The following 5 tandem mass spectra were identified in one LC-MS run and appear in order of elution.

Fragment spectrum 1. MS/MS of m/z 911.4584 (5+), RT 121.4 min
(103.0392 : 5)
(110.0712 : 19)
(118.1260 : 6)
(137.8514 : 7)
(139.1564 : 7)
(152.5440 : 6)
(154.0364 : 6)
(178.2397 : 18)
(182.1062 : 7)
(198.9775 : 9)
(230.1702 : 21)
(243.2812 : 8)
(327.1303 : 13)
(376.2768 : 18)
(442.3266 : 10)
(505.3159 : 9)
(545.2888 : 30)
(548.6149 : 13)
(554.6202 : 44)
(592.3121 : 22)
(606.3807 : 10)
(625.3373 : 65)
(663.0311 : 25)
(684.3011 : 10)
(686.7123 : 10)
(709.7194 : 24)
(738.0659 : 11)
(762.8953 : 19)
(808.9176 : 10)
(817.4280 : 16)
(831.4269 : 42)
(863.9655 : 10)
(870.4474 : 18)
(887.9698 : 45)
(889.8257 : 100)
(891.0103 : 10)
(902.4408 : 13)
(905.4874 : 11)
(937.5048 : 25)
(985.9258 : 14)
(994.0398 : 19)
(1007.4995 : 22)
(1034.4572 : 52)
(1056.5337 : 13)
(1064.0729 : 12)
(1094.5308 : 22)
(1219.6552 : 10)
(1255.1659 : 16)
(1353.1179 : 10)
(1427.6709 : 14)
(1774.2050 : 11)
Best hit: [+229.1629]-LVLGTHTSDEQNHLVIASVQLPNDDAQFDASHYDSEK[+229.1629] isolated at M+1
How sure: 90%
Chemical formula: C192[13C]8H309N51[15N]2O68 | Calculated mass: 4551.2560 Da | Backbone bonds with an ion: 15 of 36 | Measured neutral mass: 4552.256 Da (M+1 peak)
Peak assignments:
(103.0392 : 5) <unknown>
(110.0712 : 19) <immonium H>
(118.1260 : 6) <unknown>
(137.8514 : 7) <unknown>
(139.1564 : 7) <unknown>
(152.5440 : 6) <unknown>
(154.0364 : 6) <unknown>
(178.2397 : 18) <unknown>
(182.1062 : 7) <unknown>
(198.9775 : 9) <unknown>
(230.1702 : 21) <whole tag>
(243.2812 : 8) <unknown>
(327.1303 : 13) <int PND>
(376.2768 : 18) <y(1)>
(442.3266 : 10) <b(2)>
(505.3159 : 9) <y(2)>
(545.2888 : 30) <unknown>
(548.6149 : 13) <unknown>
(554.6202 : 44) <b(13)+++>
(592.3121 : 22) <b(14)+++>
(606.3807 : 10) <unknown>
(625.3373 : 65) <b(15)+++>
(663.0311 : 25) <b(16)+++>
(684.3011 : 10) <unknown>
(686.7123 : 10) <b(17)+++>
(709.7194 : 24) <unknown>
(738.0659 : 11) <unknown>
(762.8953 : 19) <b(12)++>
(808.9176 : 10) <unknown>
(817.4280 : 16) <unknown>
(831.4269 : 42) <b(13)++>
(863.9655 : 10) <unknown>
(870.4474 : 18) <y(5)>
(887.9698 : 45) <b(14)++>
(889.8257 : 100) <unknown>
(891.0103 : 10) <unknown>
(902.4408 : 13) <unknown>
(905.4874 : 11) <unknown>
(937.5048 : 25) <b(15)++>
(985.9258 : 14) <y(15)++>
(994.0398 : 19) <b(16)++>
(1007.4995 : 22) <y(6)>
(1034.4572 : 52) <y(16)++>
(1056.5337 : 13) <unknown>
(1064.0729 : 12) <b(18)-H2O++>
(1094.5308 : 22) <y(7)>
(1219.6552 : 10) <unknown>
(1255.1659 : 16) <unknown>
(1353.1179 : 10) <unknown>
(1427.6709 : 14) <y(10)>
(1774.2050 : 11) <unknown>

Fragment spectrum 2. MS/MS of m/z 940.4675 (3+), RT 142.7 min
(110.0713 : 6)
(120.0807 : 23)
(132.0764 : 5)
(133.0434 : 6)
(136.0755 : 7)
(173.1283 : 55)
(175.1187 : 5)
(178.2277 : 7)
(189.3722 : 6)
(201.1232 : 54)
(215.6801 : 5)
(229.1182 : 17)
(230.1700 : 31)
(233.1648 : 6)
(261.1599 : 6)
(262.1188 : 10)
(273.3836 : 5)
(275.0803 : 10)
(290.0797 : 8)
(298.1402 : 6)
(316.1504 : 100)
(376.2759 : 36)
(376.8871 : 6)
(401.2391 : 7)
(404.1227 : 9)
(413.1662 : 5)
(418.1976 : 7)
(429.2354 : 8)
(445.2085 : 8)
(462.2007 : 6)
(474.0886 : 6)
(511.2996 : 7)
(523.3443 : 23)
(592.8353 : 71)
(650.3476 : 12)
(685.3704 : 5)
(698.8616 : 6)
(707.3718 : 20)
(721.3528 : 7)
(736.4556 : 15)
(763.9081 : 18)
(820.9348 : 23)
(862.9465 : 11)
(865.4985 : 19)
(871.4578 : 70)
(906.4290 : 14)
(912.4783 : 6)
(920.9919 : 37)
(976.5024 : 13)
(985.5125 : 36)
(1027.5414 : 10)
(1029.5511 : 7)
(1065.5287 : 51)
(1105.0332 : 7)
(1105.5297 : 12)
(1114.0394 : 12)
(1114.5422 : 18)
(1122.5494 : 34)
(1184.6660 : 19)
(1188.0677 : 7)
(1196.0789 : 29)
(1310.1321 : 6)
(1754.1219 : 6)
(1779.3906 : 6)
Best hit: SLDLFNC[+57.0215]EVTNLNDYRENVFK[+229.1629]
How sure: 99%
Chemical formula: C121[13C]4H192N31[15N]O40S | Calculated mass: 2818.3799 Da | Backbone bonds with an ion: 18 of 20 | Measured neutral mass: 2818.381 Da
Peak assignments:
(110.0713 : 6) <unknown>
(120.0807 : 23) <immonium F>
(132.0764 : 5) <unknown>
(133.0434 : 6) <immonium C(cam)>
(136.0755 : 7) <immonium Y>
(173.1283 : 55) <a(2)>
(175.1187 : 5) <unknown>
(178.2277 : 7) <unknown>
(189.3722 : 6) <unknown>
(201.1232 : 54) <b(2)>
(215.6801 : 5) <unknown>
(229.1182 : 17) <int LD>
(230.1700 : 31) <whole tag>
(233.1648 : 6) <int LF-CO>
(261.1599 : 6) <int LF>
(262.1188 : 10) <int FN>
(273.3836 : 5) <unknown>
(275.0803 : 10) <int NC[+57.0215]>
(290.0797 : 8) <int C[+57.0215]E>
(298.1402 : 6) <b(3)-H2O>
(316.1504 : 100) <b(3)>
(376.2759 : 36) <y(1)>
(376.8871 : 6) <unknown>
(401.2391 : 7) <a(4)>
(404.1227 : 9) <int NC[+57.0215]E>
(413.1662 : 5) <unknown>
(418.1976 : 7) <unknown>
(429.2354 : 8) <b(4)>
(445.2085 : 8) <unknown>
(462.2007 : 6) <unknown>
(474.0886 : 6) <unknown>
(511.2996 : 7) <y(6)++>
(523.3443 : 23) <y(2)>
(592.8353 : 71) <y(7)++>
(650.3476 : 12) <y(8)++>
(685.3704 : 5) <unknown>
(698.8616 : 6) <y(9)-NH3++>
(707.3718 : 20) <y(9)++>
(721.3528 : 7) <unknown>
(736.4556 : 15) <y(4)>
(763.9081 : 18) <y(10)++>
(820.9348 : 23) <y(11)++>
(862.9465 : 11) <y(12)-NH3++>
(865.4985 : 19) <y(5)>
(871.4578 : 70) <y(12)++>
(906.4290 : 14) <unknown>
(912.4783 : 6) <y(13)-NH3++>
(920.9919 : 37) <y(13)++>
(976.5024 : 13) <y(14)-H2O++>
(985.5125 : 36) <y(14)++>
(1027.5414 : 10) <unknown>
(1029.5511 : 7) <unknown>
(1065.5287 : 51) <y(15)++>
(1105.0332 : 7) <unknown>
(1105.5297 : 12) <unknown>
(1114.0394 : 12) <y(16)-NH3++>
(1114.5422 : 18) <y(16)-NH3++ isotope>
(1122.5494 : 34) <y(16)++>
(1184.6660 : 19) <y(7)>
(1188.0677 : 7) <unknown>
(1196.0789 : 29) <y(17)++>
(1310.1321 : 6) <y(19)++>
(1754.1219 : 6) <unknown>
(1779.3906 : 6) <unknown>

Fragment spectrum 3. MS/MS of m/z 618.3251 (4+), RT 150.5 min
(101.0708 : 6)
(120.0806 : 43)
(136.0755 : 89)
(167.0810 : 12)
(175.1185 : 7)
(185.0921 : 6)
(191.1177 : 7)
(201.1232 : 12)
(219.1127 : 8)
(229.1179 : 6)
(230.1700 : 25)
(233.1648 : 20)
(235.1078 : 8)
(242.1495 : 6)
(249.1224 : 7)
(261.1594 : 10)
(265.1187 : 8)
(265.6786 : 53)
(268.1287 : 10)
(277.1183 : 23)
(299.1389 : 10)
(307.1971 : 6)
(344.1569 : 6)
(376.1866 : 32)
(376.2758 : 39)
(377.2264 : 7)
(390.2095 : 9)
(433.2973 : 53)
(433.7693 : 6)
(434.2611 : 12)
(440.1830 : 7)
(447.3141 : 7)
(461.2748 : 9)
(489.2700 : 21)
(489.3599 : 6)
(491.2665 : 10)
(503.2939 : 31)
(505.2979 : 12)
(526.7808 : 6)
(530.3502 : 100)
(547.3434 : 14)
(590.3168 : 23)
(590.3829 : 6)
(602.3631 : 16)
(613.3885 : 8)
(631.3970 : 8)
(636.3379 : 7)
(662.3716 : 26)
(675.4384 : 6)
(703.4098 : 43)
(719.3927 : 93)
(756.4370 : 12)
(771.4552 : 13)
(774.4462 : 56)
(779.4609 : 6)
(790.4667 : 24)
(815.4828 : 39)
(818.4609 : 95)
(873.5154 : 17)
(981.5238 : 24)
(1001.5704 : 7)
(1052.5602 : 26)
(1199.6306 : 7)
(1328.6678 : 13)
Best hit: [+229.1629]-GFLDGVYAFEYYPSTPGK[+229.1629] isolated at M+1
How sure: 99%
Chemical formula: C113[13C]8H171N21[15N]2O32 | Calculated mass: 2468.2670 Da | Backbone bonds with an ion: 14 of 17 | Measured neutral mass: 2469.271 Da (M+1 peak)
Peak assignments:
(101.0708 : 6) <unknown>
(120.0806 : 43) <immonium F>
(136.0755 : 89) <immonium Y>
(167.0810 : 12) <int PS-H2O>
(175.1185 : 7) <unknown>
(185.0921 : 6) <int PS>
(191.1177 : 7) <int AF-CO>
(201.1232 : 12) <int LD-CO>
(219.1127 : 8) <int AF>
(229.1179 : 6) <int LD>
(230.1700 : 25) <whole tag>
(233.1648 : 20) <int FL-CO>
(235.1078 : 8) <int YA>
(242.1495 : 6) <unknown>
(249.1224 : 7) <int FE-CO>
(261.1594 : 10) <int FL>
(265.1187 : 8) <unknown>
(265.6786 : 53) <y(3)++>
(268.1287 : 10) <unknown>
(277.1183 : 23) <int FE>
(299.1389 : 10) <unknown>
(307.1971 : 6) <y(4)-H2O++>
(344.1569 : 6) <unknown>
(376.1866 : 32) <int FLD>
(376.2758 : 39) <y(1)>
(377.2264 : 7) <unknown>
(390.2095 : 9) <unknown>
(433.2973 : 53) <y(2)>
(433.7693 : 6) <unknown>
(434.2611 : 12) <b(2)>
(440.1830 : 7) <int FEY>
(447.3141 : 7) <unknown>
(461.2748 : 9) <unknown>
(489.2700 : 21) <unknown>
(489.3599 : 6) <unknown>
(491.2665 : 10) <unknown>
(503.2939 : 31) <unknown>
(505.2979 : 12) <unknown>
(526.7808 : 6) <unknown>
(530.3502 : 100) <y(3)>
(547.3434 : 14) <b(3)>
(590.3168 : 23) <unknown>
(590.3829 : 6) <unknown>
(602.3631 : 16) <unknown>
(613.3885 : 8) <y(4)-H2O>
(631.3970 : 8) <y(4)>
(636.3379 : 7) <unknown>
(662.3716 : 26) <b(4)>
(675.4384 : 6) <unknown>
(703.4098 : 43) <unknown>
(719.3927 : 93) <b(5)>
(756.4370 : 12) <unknown>
(771.4552 : 13) <unknown>
(774.4462 : 56) <unknown>
(779.4609 : 6) <unknown>
(790.4667 : 24) <a(6)>
(815.4828 : 39) <y(6)>
(818.4609 : 95) <b(6)>
(873.5154 : 17) <unknown>
(981.5238 : 24) <b(7)>
(1001.5704 : 7) <unknown>
(1052.5602 : 26) <b(8)>
(1199.6306 : 7) <b(9)>
(1328.6678 : 13) <b(10)>

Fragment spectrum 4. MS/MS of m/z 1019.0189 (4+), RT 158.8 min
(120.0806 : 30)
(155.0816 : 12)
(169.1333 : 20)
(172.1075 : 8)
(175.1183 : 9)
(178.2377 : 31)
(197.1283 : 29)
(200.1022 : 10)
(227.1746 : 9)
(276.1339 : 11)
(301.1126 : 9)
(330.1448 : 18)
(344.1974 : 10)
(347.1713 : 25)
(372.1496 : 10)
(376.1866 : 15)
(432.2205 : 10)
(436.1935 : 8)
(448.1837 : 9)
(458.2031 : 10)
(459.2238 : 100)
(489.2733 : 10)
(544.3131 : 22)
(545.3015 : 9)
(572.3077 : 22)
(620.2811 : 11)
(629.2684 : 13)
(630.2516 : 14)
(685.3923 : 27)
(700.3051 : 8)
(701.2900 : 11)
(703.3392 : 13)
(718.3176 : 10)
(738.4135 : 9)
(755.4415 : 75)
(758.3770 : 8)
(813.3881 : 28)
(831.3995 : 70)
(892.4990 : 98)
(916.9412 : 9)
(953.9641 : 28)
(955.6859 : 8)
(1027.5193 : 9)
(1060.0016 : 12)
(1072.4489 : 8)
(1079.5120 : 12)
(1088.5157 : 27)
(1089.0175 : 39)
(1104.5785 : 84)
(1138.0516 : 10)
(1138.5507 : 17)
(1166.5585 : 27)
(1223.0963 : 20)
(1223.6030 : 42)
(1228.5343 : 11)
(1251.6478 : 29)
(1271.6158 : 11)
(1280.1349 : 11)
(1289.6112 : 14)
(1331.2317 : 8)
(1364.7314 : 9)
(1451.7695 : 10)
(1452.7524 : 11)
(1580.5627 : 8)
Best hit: QAFQGDAIPVFDLLILGVGPDGHTC[+57.0215]SLFPDHPLLQER
How sure: 99%
Chemical formula: C185H282N48O54S | Calculated mass: 4072.0517 Da | Backbone bonds with an ion: 21 of 36 | Measured neutral mass: 4072.046 Da
Peak assignments:
(120.0806 : 30) <immonium F>
(155.0816 : 12) <int GP>
(169.1333 : 20) <int PV-CO>
(172.1075 : 8) <a(2)>
(175.1183 : 9) <y(1)>
(178.2377 : 31) <unknown>
(197.1283 : 29) <int PV>
(200.1022 : 10) <b(2)>
(227.1746 : 9) <int LL>
(276.1339 : 11) <int FQ>
(301.1126 : 9) <int QGD>
(330.1448 : 18) <b(3)-NH3>
(344.1974 : 10) <int PVF>
(347.1713 : 25) <b(3)>
(372.1496 : 10) <int QGDA>
(376.1866 : 15) <int FDL>
(432.2205 : 10) <y(3)>
(436.1935 : 8) <unknown>
(448.1837 : 9) <int FQGD>
(458.2031 : 10) <b(4)-NH3>
(459.2238 : 100) <int PVFD>
(489.2733 : 10) <int FDLL>
(544.3131 : 22) <unknown>
(545.3015 : 9) <y(4)>
(572.3077 : 22) <int PVFDL>
(620.2811 : 11) <unknown>
(629.2684 : 13) <b(6)-H2O>
(630.2516 : 14) <b(6)-NH3>
(685.3923 : 27) <int PVFDLL>
(700.3051 : 8) <b(7)-H2O>
(701.2900 : 11) <b(7)-NH3>
(703.3392 : 13) <unknown>
(718.3176 : 10) <b(7)>
(738.4135 : 9) <y(6)-NH3>
(755.4415 : 75) <y(6)>
(758.3770 : 8) <unknown>
(813.3881 : 28) <b(8)-H2O>
(831.3995 : 70) <b(8)>
(892.4990 : 98) <y(7)>
(916.9412 : 9) <y(15)-NH3++>
(953.9641 : 28) <y(16)++>
(955.6859 : 8) <unknown>
(1027.5193 : 9) <b(10)>
(1060.0016 : 12) <y(18)++>
(1072.4489 : 8) <unknown>
(1079.5120 : 12) <y(19)-H2O++>
(1088.5157 : 27) <y(19)++>
(1089.0175 : 39) <y(19)++ isotope>
(1104.5785 : 84) <y(9)>
(1138.0516 : 10) <y(20)++>
(1138.5507 : 17) <y(20)++ isotope>
(1166.5585 : 27) <y(21)++>
(1223.0963 : 20) <y(22)++>
(1223.6030 : 42) <y(22)++ isotope>
(1228.5343 : 11) <unknown>
(1251.6478 : 29) <y(10)>
(1271.6158 : 11) <b(12)-H2O>
(1280.1349 : 11) <unknown>
(1289.6112 : 14) <b(12)>
(1331.2317 : 8) <unknown>
(1364.7314 : 9) <y(11)>
(1451.7695 : 10) <y(12)>
(1452.7524 : 11) <unknown>
(1580.5627 : 8) <unknown>

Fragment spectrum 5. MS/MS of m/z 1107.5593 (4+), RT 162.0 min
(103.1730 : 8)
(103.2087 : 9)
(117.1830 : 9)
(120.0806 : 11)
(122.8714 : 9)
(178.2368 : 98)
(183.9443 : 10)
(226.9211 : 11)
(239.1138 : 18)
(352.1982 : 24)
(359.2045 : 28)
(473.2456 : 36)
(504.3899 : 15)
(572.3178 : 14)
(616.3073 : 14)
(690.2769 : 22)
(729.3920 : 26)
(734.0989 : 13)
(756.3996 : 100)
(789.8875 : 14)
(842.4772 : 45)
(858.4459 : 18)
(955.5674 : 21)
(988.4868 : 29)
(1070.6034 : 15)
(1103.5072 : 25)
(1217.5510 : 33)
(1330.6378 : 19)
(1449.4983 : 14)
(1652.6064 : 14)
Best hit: THLYTLILNPDNSFEILVDQSVVNSGNLLNDMTPSVNPSR
How sure: 90%
Chemical formula: C193H308N52O65S | Calculated mass: 4426.2115 Da | Backbone bonds with an ion: 14 of 39 | Measured neutral mass: 4426.208 Da
Peak assignments:
(103.1730 : 8) <unknown>
(103.2087 : 9) <unknown>
(117.1830 : 9) <unknown>
(120.0806 : 11) <immonium F>
(122.8714 : 9) <unknown>
(178.2368 : 98) <unknown>
(183.9443 : 10) <unknown>
(226.9211 : 11) <unknown>
(239.1138 : 18) <b(2)>
(352.1982 : 24) <b(3)>
(359.2045 : 28) <y(3)>
(473.2456 : 36) <y(4)>
(504.3899 : 15) <unknown>
(572.3178 : 14) <y(5)>
(616.3073 : 14) <b(5)>
(690.2769 : 22) <int PDNSFE>
(729.3920 : 26) <b(6)>
(734.0989 : 13) <unknown>
(756.3996 : 100) <y(7)>
(789.8875 : 14) <unknown>
(842.4772 : 45) <b(7)>
(858.4459 : 18) <unknown>
(955.5674 : 21) <b(8)>
(988.4868 : 29) <y(9)>
(1070.6034 : 15) <unknown>
(1103.5072 : 25) <y(10)>
(1217.5510 : 33) <y(11)>
(1330.6378 : 19) <y(12)>
(1449.4983 : 14) <unknown>
(1652.6064 : 14) <unknown>

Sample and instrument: Sample: Felis catus. Recorded for this sample: material: kidney medulla. The protease here was trypsin. Analysis was carried out on Orbitrap Fusion Lumos.